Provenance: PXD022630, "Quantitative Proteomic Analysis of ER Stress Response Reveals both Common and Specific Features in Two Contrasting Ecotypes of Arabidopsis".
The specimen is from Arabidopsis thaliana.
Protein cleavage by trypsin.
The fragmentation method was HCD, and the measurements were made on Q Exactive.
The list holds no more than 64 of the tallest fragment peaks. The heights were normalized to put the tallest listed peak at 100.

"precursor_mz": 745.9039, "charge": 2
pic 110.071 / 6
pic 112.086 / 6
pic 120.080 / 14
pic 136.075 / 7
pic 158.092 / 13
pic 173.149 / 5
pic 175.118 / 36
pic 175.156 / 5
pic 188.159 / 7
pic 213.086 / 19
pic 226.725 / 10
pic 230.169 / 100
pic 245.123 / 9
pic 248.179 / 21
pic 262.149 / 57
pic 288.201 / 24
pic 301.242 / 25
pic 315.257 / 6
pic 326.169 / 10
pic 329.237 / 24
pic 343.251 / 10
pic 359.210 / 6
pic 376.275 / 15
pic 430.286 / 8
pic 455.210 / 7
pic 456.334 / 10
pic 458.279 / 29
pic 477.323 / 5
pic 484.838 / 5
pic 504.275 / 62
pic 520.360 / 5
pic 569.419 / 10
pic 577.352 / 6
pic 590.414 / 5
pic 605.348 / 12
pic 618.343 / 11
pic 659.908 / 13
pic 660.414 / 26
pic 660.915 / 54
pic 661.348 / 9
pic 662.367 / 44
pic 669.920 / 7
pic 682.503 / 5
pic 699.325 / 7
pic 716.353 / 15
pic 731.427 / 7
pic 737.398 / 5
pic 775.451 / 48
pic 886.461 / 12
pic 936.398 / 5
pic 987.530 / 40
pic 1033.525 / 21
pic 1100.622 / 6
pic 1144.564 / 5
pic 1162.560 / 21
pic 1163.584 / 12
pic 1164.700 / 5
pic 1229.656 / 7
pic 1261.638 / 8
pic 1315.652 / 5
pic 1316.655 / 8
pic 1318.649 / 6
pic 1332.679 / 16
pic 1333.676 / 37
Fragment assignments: 175.118 y1 | 262.149 y2 | 504.275 y4 | 716.353 y6 | 886.461 y8 | 1033.525 y9 | 1162.560 y10 | 329.237 b1 | 458.279 b2 | 605.348 b3 | 662.367 b4 | 775.451 b5 | 987.530 b7 | 1100.622 b8 | 1229.656 b9 | 158.092 y1-NH3 | 245.123 y2-NH3 | 699.325 y6-NH3 | 1144.564 y10-H2O | 301.242 a1 | 430.286 a2 | 577.352 a3 | 213.086 internal PD | 326.169 internal LPD | 455.210 internal PDLE | 112.086 immonium R-NH3 | 120.080 immonium F | 230.169 intact tag
Proposed peptides:
* [TMT6plex]-VEFGLPDLESR - 99%
Share of listed intensity explained: 62%
Bond coverage: 9 of 10
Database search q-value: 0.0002
Protein match: 26S proteasome regulatory subunit 7 homolog A (RPT1A, Q9SSB5)
Position in protein: 334-344
Observed mass: 1489.793 Da
Order not fixed by the main ion series: P6-D7